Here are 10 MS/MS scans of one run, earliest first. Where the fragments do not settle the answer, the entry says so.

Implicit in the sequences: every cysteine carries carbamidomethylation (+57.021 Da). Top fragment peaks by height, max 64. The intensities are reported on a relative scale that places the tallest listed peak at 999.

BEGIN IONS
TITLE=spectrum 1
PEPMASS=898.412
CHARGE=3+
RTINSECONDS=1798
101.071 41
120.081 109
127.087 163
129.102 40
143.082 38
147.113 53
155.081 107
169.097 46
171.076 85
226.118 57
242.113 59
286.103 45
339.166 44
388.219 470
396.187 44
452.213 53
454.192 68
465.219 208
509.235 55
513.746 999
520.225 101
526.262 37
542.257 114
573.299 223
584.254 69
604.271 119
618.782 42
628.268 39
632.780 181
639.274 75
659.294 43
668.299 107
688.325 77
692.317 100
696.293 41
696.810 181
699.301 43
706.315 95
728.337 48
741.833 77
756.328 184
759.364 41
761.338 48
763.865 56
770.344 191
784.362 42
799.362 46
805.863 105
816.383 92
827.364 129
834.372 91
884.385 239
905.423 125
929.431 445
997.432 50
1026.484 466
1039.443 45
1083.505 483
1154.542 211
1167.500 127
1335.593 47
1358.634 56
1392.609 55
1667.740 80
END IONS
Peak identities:
ion	m/z
y1	147.11
y4	388.22
y6	573.30
y7	688.33
y8	759.36
y9	816.38
y10	929.43
y10²⁺	465.22
y11	1026.48
y11²⁺	513.75
y12	1083.51
y12²⁺	542.26
y13	1154.54
y15	1358.63
y17²⁺	763.87
y20²⁺	905.42
b3	242.11
b8	756.33
b9	827.36
b10	884.39
b11	997.43
b13	1167.50
b13²⁺	584.25
b14²⁺	632.78
b15	1335.59
b15²⁺	668.30
b16	1392.61
b16²⁺	696.81
b17²⁺	770.34
b18²⁺	805.86
b19	1667.74
b19²⁺	834.37
y1-H2O	129.10
y9-NH3	799.36
b15-H2O²⁺	659.29
b17-H2O²⁺	761.34
a2	101.07
a8	728.34
internal GP-CO	127.09
internal P(+15.99)G-CO	143.08
internal GP	155.08
internal PA	169.10
internal P(+15.99)G	171.08
internal GPA	226.12
internal P(+15.99)GD	286.10
internal P(+15.99)GPA	339.17
internal P(+15.99)GPAG	396.19
internal P(+15.99)P(+15.99)GPA	452.21
internal PP(+15.99)GAD	454.19
internal P(+15.99)P(+15.99)GPAG	509.24
internal P(+15.99)GDRGE	628.27
immonium F	120.08
Interpretation: GAP(+15.99)GDRGEAGP(+15.99)P(+15.99)GPAGFAGPP(+15.99)GADGQP(+15.99)GAK
P(correct): 65%

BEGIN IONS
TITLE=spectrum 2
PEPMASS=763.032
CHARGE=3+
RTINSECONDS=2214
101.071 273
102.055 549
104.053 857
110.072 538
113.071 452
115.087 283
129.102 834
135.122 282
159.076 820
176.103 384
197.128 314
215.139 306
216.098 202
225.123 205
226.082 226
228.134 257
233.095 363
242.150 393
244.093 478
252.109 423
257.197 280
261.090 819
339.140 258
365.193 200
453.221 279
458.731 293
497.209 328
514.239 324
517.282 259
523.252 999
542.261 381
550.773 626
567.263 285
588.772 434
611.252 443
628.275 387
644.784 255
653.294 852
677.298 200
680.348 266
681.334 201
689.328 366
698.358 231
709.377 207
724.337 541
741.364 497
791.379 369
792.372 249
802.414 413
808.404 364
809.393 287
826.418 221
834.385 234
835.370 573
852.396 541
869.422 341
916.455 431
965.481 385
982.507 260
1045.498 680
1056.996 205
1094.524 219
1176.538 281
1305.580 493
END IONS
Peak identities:
ion	m/z
y1	176.10
y4	514.24
y5	628.28
y6	741.36
y7	869.42
y8	982.51
b2	257.20
b2²⁺	129.10
b4	517.28
b6	689.33
b7	802.41
b8	916.46
b8²⁺	458.73
b9	1045.50
b9²⁺	523.25
b10	1176.54
b10²⁺	588.77
b11	1305.58
b11²⁺	653.29
y1-NH3	159.08
y4-NH3	497.21
y5-NH3	611.25
y6-NH3	724.34
y7-NH3	852.40
y8-NH3	965.48
y9-NH3	1094.52
b11-NH3²⁺	644.78
internal NE-CO	216.10
internal NE-H2O	226.08
internal LN	228.13
internal ME-CO	233.10
internal IQ	242.15
internal NE	244.09
internal NH	252.11
internal ME	261.09
internal NHS	339.14
internal LNH	365.19
immonium Q	101.07
immonium E	102.06
immonium M	104.05
immonium H	110.07
Interpretation: KKMEGDLNEMEIQLNHSNR(+0.98)
P(correct): 90%
Theoretical neutral mass: 2286.0733 Da
Order taken from the database: M3-E4, G5-D6, H16-N18

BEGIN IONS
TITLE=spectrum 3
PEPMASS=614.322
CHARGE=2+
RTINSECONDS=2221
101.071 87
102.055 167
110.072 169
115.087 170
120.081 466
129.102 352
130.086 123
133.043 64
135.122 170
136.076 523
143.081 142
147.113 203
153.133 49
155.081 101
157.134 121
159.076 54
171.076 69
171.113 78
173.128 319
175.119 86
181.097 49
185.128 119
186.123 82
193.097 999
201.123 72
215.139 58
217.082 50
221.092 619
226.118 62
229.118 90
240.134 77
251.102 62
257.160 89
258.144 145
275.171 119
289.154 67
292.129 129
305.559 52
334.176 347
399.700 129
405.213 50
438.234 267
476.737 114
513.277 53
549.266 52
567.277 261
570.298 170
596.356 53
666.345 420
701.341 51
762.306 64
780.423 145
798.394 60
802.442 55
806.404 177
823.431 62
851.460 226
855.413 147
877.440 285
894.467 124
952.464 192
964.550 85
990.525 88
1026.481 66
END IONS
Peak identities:
ion	m/z
y1	147.11
y2	275.17
y3	438.23
y4	567.28
y5	666.35
y6	823.43
y7	894.47
b2	221.09
b3	334.18
b4	405.21
y1-H2O	129.10
y1-NH3	130.09
y2-H2O	257.16
y2-NH3	258.14
y4-H2O	549.27
y6-NH3	806.40
y7-NH3	877.44
y8-NH3	990.53
a2	193.10
internal LA-CO	157.13
internal LA	185.13
internal VE-CO	201.12
internal VE	229.12
internal YQ	292.13
immonium Q	101.07
immonium E	102.06
immonium Y	136.08
Interpretation: GYLAR(+0.98)VEYQK
P(correct): 90%
Theoretical neutral mass: 1226.6295 Da
Order taken from the database: G1-Y2

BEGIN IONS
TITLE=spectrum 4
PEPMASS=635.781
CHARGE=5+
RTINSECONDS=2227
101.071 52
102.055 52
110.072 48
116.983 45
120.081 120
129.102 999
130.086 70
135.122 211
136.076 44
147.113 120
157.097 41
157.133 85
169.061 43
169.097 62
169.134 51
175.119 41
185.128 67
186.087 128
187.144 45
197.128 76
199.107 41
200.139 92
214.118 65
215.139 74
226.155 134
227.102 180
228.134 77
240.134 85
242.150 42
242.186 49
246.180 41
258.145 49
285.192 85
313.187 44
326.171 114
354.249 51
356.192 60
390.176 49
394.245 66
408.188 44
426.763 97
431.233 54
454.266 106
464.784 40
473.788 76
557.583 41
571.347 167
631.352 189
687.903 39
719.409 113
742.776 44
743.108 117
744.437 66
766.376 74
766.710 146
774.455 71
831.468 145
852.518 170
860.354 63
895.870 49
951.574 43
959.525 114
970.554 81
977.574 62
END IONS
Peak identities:
ion	m/z
y1	147.11
y5	571.35
y8	852.52
y8²⁺	426.76
y14²⁺	774.46
y20³⁺	742.78
b2	226.16
b4	454.27
b7	719.41
b9²⁺	473.79
y1-H2O	129.10
y1-NH3	130.09
y2-H2O	258.15
b3-H2O²⁺	169.10
b9-H2O²⁺	464.78
internal PEV	326.17
internal PKK	354.25
internal PPAK	394.25
immonium E	102.06
y20³⁺ isotope	743.11
Interpretation: KPEVPPAKVPEVPKKPVIEEKPAIPVVEK as its M+3 isotope
P(correct): 90%
Theoretical neutral mass: 3170.8683 Da
Order taken from the database: K1-P2, E3-V4, P5-A7, K8-V9, P10-K15, P16-K21, P22-I24, P25-E28

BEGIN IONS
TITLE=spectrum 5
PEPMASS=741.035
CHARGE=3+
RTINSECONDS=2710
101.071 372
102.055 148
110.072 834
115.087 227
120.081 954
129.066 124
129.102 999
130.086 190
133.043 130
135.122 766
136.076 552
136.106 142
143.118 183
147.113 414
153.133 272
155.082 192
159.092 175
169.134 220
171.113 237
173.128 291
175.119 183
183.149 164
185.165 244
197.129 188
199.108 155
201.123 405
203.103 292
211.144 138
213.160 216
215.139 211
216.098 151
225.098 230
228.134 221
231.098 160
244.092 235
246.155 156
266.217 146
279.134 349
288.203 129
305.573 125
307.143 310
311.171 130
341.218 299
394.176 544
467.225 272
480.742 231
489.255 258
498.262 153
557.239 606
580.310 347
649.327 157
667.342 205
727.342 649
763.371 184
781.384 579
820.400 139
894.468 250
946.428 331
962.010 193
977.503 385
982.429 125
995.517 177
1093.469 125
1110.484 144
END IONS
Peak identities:
ion	m/z
y1	147.11
y2	307.14
y3	394.18
y4	557.24
y6	727.34
b2	225.10
b4	467.23
b5	580.31
b6	667.34
b7	781.38
b8	894.47
b9	995.52
b9²⁺	498.26
y1-H2O	129.10
y1-NH3	130.09
y8-NH3	982.43
y9-NH3	1110.48
b6-H2O	649.33
b7-H2O	763.37
b9-H2O	977.50
b9-H2O²⁺	489.26
internal GI-CO	143.12
internal GI	171.11
internal SL-CO	173.13
internal LT-H2O	197.13
internal SL	201.12
internal LT	215.14
internal QD-CO	216.10
internal NL	228.13
internal QD	244.09
immonium Q	101.07
immonium E	102.06
immonium H	110.07
immonium C(cam)	133.04
immonium Y	136.08
Interpretation: HSLELSNLTVQDR(+0.98)GIYSCK
P(correct): 90%
Theoretical neutral mass: 2220.0845 Da
Order taken from the database: H1-S2, L3-E4, V10-R13, G14-I15

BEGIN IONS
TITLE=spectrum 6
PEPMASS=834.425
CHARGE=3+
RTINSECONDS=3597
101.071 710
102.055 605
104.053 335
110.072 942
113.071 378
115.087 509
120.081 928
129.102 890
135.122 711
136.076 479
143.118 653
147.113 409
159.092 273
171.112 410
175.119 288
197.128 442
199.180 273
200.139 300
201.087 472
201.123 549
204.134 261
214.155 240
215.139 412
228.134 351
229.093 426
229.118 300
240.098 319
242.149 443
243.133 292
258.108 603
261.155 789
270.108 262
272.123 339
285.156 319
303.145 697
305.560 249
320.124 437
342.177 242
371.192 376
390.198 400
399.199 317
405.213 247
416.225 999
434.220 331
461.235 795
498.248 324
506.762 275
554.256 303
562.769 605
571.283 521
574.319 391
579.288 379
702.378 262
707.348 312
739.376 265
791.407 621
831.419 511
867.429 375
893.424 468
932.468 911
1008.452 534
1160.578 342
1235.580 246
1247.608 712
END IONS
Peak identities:
ion	m/z
y1	147.11
y2	204.13
y3	261.16
y4	390.20
y5	461.24
y6	574.32
y7	702.38
y8	831.42
y9	932.47
y11	1160.58
y12	1247.61
b8²⁺	506.76
b9²⁺	571.28
y1-H2O	129.10
b2-NH3	270.11
b6-NH3	739.38
b7-NH3	867.43
b7-NH3²⁺	434.22
b8-NH3²⁺	498.25
b9-NH3²⁺	562.77
internal AEG-H2O	240.10
internal AEG	258.11
internal QEI	371.19
immonium Q	101.07
immonium E	102.06
Interpretation: R(+0.98)ENKNLQQEISDLTEQIAEGGK
P(correct): 99%
Theoretical neutral mass: 2500.2405 Da
Order taken from the database: R1-Q8, D12-L13

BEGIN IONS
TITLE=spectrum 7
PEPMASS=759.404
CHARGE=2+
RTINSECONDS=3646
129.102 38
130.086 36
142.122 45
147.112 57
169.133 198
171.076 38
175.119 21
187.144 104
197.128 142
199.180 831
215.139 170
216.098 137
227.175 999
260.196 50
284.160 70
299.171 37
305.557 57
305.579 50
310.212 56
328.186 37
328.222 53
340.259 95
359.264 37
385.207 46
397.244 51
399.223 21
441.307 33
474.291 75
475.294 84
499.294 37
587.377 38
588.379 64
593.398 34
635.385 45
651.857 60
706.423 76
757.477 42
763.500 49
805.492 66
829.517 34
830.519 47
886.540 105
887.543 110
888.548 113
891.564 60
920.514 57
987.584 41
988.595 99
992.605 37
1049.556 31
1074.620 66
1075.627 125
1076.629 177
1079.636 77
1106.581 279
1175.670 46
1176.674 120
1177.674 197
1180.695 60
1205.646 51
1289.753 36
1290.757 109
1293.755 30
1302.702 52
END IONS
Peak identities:
ion	m/z
y1	175.12
y5	635.39
y6	706.42
y7	805.49
y8	920.51
y9	1049.56
y10	1106.58
y11	1205.65
y12	1302.70
y12²⁺	651.86
b2	216.10
Interpretation: TNPVGEDVASIFLR
P(correct): 90%
Theoretical neutral mass: 1516.7886 Da
Peptide ends: one end was not made by the enzyme
Order taken from the database: T1-N2, S10-L13

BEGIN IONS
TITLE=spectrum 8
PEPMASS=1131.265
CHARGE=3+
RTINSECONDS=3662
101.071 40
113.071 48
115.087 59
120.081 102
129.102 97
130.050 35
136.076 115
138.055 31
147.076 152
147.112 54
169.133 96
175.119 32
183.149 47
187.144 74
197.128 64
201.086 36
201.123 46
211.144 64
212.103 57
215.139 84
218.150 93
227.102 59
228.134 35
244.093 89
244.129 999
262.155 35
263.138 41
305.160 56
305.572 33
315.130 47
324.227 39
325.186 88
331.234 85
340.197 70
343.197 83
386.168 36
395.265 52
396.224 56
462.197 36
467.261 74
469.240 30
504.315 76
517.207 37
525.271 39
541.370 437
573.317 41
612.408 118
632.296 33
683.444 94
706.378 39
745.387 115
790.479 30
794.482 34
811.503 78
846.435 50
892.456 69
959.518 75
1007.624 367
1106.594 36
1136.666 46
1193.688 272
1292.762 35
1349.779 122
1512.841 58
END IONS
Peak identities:
ion	m/z
y1	147.11
y2	218.15
y3	331.23
y5	541.37
y6	612.41
y7	683.44
y8	811.50
y10	1007.62
y10²⁺	504.32
y11	1136.67
y12	1193.69
y13	1292.76
y14	1349.78
y15	1512.84
b2	215.14
b7	846.44
b8	959.52
b9	1106.59
y1-H2O	129.10
y2-NH3	201.12
y8-NH3	794.48
b2-H2O	197.13
a2	187.14
internal PI-CO	183.15
internal AE	201.09
internal PI	211.14
internal PN	212.10
internal EP	227.10
internal VQ	228.13
internal PII	324.23
internal PVQ	325.19
internal PNK	340.20
internal APII	395.27
internal PVQA	396.22
internal PVQAA	467.26
internal PNKE	469.24
internal PNKEYI	745.39
immonium Q	101.07
immonium F	120.08
immonium Y	136.08
Interpretation: LTPNKEYIFRVAAEN(+0.98)MYGVGEPVQAAPIIAK as its M+1 isotope
P(correct): 80%
Not ruled out: LTPNKEYIFRVAAENMYGVGEPVQAAPIIAK as its M+2 isotope, 10%

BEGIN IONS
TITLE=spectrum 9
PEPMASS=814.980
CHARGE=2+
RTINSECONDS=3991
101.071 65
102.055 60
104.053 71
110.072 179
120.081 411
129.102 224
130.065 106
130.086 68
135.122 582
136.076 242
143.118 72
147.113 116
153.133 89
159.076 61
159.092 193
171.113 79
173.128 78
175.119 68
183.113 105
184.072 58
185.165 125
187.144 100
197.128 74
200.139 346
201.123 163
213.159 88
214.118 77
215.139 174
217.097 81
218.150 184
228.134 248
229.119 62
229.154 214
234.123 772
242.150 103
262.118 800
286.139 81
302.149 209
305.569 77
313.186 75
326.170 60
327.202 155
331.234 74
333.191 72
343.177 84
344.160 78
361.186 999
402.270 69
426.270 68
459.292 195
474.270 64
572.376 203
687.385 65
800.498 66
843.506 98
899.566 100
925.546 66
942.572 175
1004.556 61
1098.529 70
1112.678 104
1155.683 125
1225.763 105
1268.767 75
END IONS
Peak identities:
ion	m/z
y1	147.11
y2	218.15
y3	331.23
y4	402.27
y5	459.29
y6	572.38
y8	843.51
y9	942.57
y11	1155.68
y12	1268.77
b2	262.12
b3	361.19
b4	474.27
b6	687.39
y1-H2O	129.10
y1-NH3	130.09
y2-H2O	200.14
y2-NH3	201.12
y9-NH3	925.55
b3-H2O	343.18
b3-NH3	344.16
a2	234.12
a3	333.19
internal LG-CO	143.12
internal LG	171.11
internal VI-CO	185.17
internal VI	213.16
internal NV	214.12
internal IN	228.13
internal LGA	242.15
internal NVV	313.19
internal VIN	327.20
internal VINV	426.27
immonium F	120.08
Interpretation: NFVINVVNR(+0.98)LGAIAK
P(correct): 99%
Theoretical neutral mass: 1627.9410 Da
Order taken from the database: N1-F2, N5-V6, N8-R9

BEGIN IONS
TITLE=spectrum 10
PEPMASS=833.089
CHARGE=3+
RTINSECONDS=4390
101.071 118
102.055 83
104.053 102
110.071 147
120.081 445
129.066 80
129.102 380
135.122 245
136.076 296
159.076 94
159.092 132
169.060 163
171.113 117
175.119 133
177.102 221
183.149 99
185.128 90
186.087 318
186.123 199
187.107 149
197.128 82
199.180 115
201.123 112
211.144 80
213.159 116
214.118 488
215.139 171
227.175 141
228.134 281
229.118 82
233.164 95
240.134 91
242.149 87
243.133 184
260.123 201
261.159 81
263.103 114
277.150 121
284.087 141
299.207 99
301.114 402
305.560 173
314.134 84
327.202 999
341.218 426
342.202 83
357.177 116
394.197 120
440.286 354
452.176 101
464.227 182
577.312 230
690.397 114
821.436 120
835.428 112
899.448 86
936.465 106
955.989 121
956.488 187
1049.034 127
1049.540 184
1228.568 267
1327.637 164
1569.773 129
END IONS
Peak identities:
ion	m/z
y1	175.12
y4	464.23
y5	577.31
y6	690.40
y7	821.44
y8	936.47
y10	1228.57
y11	1327.64
y14	1569.77
y16²⁺	899.45
y17²⁺	955.99
y19²⁺	1049.03
b2	186.09
b3	301.11
b2-NH3	169.06
b3-NH3	284.09
internal VGG	214.12
internal VLE	342.20
immonium Q	101.07
immonium E	102.06
immonium M	104.05
immonium Y	136.08
y17²⁺ isotope	956.49
y19²⁺ isotope	1049.54
Interpretation: GQDVSVLEVGGKVYEDMILAMSR as its M+1 isotope
P(correct): 99%
Theoretical neutral mass: 2495.2400 Da
Order taken from the database: G1-Q2, S5-V6, E8-V9, G10-K12, Y14-E15, A20-S22

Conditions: Source organism: Mus musculus. Sample details: treatment: pulsed SILAC heavy lysine diet. Digestion was done with trypsin. The spectra were recorded with HCD fragmentation.